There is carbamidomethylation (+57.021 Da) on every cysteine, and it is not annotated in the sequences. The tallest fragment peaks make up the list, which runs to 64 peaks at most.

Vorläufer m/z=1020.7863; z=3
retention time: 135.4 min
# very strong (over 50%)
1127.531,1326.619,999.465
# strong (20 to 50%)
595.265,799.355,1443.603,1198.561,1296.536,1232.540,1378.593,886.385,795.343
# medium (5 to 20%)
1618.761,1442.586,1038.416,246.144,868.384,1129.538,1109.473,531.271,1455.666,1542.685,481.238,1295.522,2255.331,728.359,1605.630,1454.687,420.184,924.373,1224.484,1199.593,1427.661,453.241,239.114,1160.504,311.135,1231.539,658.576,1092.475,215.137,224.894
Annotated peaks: no ion series assigned
Putative IDs: unknown
Measured neutral mass: 3059.337 Da

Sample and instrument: Taxon: Mus musculus. Experimental condition: material: whole brain lysate immunoprecipitate; treatment: control IgG IP; extract: gel plug in-gel tryptic digest. Proteins were cut into peptides with trypsin. The measurements used Q Exactive Plus as the mass spectrometer and HCD for fragmentation.